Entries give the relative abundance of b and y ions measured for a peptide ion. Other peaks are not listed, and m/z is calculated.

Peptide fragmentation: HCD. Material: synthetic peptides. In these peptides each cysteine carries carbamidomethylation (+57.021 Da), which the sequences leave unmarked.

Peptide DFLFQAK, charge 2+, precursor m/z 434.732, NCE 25
147.113 2 y1
218.150 11 y2
247.142 1 y4^2
263.103 47 b2
303.684 4 y5^2
346.208 10 y3
376.187 5 b3
377.218 2 y6^2
493.277 67 y4
523.255 1 b4
606.361 100 y5
722.351 1 b6
753.429 1 y6

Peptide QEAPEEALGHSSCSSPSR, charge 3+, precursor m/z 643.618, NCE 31
175.119 4 y1
258.108 35 b2
329.146 11 b3
359.204 6 y3
446.236 3 y4
502.714 4 y9^2
531.225 5 y10^2
533.268 3 y5
555.241 1 b5
587.767 6 y11^2
623.286 8 y12^2
687.807 14 y13^2
693.298 4 y6
752.328 12 y14^2
780.331 6 y7
800.855 100 y15^2
836.373 27 y16^2
867.362 14 y8
900.894 7 y17^2
1004.421 6 y9
1061.443 16 y10
1174.527 5 y11
1245.564 3 y12

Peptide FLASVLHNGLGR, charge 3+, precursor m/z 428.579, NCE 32
175.119 12 y1
232.140 7 y2
261.160 18 b2
327.178 65 y6^2
345.224 2 y3
383.720 32 y7^2
384.724 2 b7^2
402.246 19 y4
433.254 12 y8^2
476.770 23 y9^2
512.288 35 y10^2
516.289 79 y5
518.297 3 b5
568.830 4 y11^2
653.348 100 y6
766.432 51 y7
768.440 4 b7
865.500 11 y8
952.532 8 y9
1023.569 3 y10

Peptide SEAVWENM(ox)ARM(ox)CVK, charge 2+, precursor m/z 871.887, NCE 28
147.113 10 y1
217.082 23 b2
246.181 6 y2
288.119 100 b3
387.187 40 b4
406.212 7 y3
573.267 6 b5
678.797 33 y10^2
702.309 6 b6
709.348 6 y5
728.331 8 y11^2
763.849 24 y12^2
780.385 8 y6
1041.464 16 y8
1170.506 22 y9
1356.586 22 y10

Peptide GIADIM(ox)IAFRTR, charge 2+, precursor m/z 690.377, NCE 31
171.113 37 b2
175.119 31 y1
242.150 11 b3
276.167 13 y2
357.177 45 b4
382.232 6 y6^2
432.268 3 y3
455.750 3 y7^2
470.261 11 b5
512.292 100 y8^2
569.805 10 y9^2
579.336 7 y4
605.324 12 y10^2
617.296 9 b6
650.373 21 y5
661.866 13 y11^2
730.380 2 b7
801.417 2 b8
910.493 27 y7
1104.587 4 b10
1138.604 2 y9
1205.635 4 b11

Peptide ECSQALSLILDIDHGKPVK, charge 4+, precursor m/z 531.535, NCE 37
147.113 40 y1
246.181 9 y2
290.081 19 b2
333.208 13 y6^2
343.234 62 y3
377.113 6 b3
390.722 10 y7^2
447.264 25 y8^2
471.329 11 y4
504.777 39 y9^2
505.171 26 b4
528.350 37 y5
561.319 100 y10^2
576.208 73 b5
594.301 10 b16^3
617.861 51 y11^2
665.409 54 y6
674.403 13 y12^2
689.292 6 b6
717.919 22 y13^2
776.324 6 b7
780.436 41 y7
889.408 2 b8
893.520 27 y8
1008.547 49 y9
1121.631 38 y10
1234.715 7 y11

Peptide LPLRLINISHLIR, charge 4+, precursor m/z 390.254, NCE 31
175.119 28 y1
201.147 2 y3^2
211.144 5 b2
240.668 6 b4^2
269.677 47 y4^2
288.203 30 y2
297.210 10 b5^2
313.193 26 y5^2
369.735 6 y6^2
386.577 1 b10^3
401.287 78 y3
410.774 8 b7^2
412.263 6 y10^3
426.756 5 y7^2
449.958 41 y11^3
461.966 1 b12^3
467.316 1 b8^2
480.329 13 b4
482.309 100 y12^3
510.832 1 b9^2
538.346 89 y4
539.840 1 y9^2
579.361 2 b10^2
593.413 17 b5
617.891 5 y10^2
625.378 89 y5
635.903 1 b11^2
674.433 15 y11^2
706.497 1 b6
738.462 10 y6
820.540 13 b7
852.505 7 y7
965.589 1 y8
1078.673 1 y9

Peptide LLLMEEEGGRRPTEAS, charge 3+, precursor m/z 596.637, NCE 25
227.175 17 b2
340.259 3 b3
465.741 1 y9^2
471.300 1 b4
504.230 1 y5
530.263 1 y10^2
564.790 1 b10^2
594.784 3 y11^2
659.305 12 y12^2
724.825 31 y13^2
781.367 100 y14^2
806.412 1 b14^2
837.909 12 y15^2
841.930 1 b15^2

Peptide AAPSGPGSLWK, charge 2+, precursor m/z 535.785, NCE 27
143.081 3 b2
147.113 3 y1
240.134 1 b3
327.166 1 b4
333.192 1 y2
344.195 1 y6^2
372.706 1 y7^2
384.188 1 b5
416.222 1 y8^2
464.748 100 y9^2
500.267 3 y10^2
687.382 2 y6
738.378 1 b9
744.404 4 y7
831.436 4 y8
928.489 4 y9

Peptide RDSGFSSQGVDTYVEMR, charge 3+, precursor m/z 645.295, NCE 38
175.119 89 y1
306.159 55 y2
416.189 44 b4
435.202 33 y3
461.704 24 b9^2
534.270 56 y4
563.257 60 b5
650.289 48 b6
697.334 56 y5
737.321 33 b7
798.381 72 y6
865.380 33 b8
913.408 100 y7
922.401 81 b9
1069.498 42 y9
1136.497 8 b11

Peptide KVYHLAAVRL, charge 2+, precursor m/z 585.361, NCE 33
132.102 8 y1
228.171 9 b2
288.203 9 y2
390.248 42 y7^2
391.234 11 b3
458.309 18 y4
471.780 30 y8^2
519.814 7 b9^2
521.314 10 y9^2
528.293 10 b4
529.346 79 y5
641.377 9 b5
642.430 100 y6
779.489 85 y7
882.520 7 b8
942.552 95 y8
1041.620 31 y9